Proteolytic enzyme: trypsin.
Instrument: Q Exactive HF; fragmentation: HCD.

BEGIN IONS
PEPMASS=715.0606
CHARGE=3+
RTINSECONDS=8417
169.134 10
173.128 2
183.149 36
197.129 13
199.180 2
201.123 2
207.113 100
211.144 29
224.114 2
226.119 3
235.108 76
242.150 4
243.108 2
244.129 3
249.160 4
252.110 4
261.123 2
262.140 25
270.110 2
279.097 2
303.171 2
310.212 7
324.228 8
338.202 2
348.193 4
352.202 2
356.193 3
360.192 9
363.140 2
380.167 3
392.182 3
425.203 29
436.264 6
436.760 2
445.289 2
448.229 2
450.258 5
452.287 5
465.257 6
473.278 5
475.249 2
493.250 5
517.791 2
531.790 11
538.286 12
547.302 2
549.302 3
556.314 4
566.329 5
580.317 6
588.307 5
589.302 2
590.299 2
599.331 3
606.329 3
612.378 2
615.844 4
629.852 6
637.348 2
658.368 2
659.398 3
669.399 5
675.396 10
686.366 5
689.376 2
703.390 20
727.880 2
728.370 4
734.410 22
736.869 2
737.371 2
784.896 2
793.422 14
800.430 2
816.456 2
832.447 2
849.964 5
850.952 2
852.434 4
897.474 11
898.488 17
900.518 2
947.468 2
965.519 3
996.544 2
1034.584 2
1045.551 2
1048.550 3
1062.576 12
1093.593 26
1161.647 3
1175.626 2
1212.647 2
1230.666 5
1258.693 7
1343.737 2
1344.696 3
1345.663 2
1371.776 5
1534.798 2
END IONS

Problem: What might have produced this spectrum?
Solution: {"AYLPIIQNHPVYPVIYDK": "99%"}

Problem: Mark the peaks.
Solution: 169.134: PV-28 internal, 183.149: LP-28 internal, 197.129: PV internal, 207.113: a2, 211.144: LP internal, 224.114: NH-28 internal, 235.108: b2, 242.150: IQ internal, 243.108: QN internal, 244.129: y2-18, 252.110: NH internal, 261.123: YP internal, 262.140: y2, 279.097: YD internal, 310.212: PVI internal, 324.228: LPI internal, 348.193: b3, 356.193: IQN internal, 360.192: PVY internal, 380.167: QNH internal, 392.182: IYD internal, 425.203: y3, 448.229: NHPV internal, 452.287: PIIQ internal, 473.278: YPVI internal, 493.250: IQNH internal, 538.286: y4, 547.302: y9^2, 556.314: PVYPV internal, 566.329: PIIQN internal, 588.307: PVIYD internal, 599.331: y15^3, 637.348: y5, 669.399: PVYPVI internal, 703.390: PIIQNH internal, 727.880: y12-18^2, 728.370: y12-17^2, 734.410: y6, 793.422: y13^2, 849.964: y14^2, 897.474: y7, 898.488: y15^2, 996.544: y8, 1093.593: y9, 1212.647: y10-18, 1230.666: y10, 1344.696: y11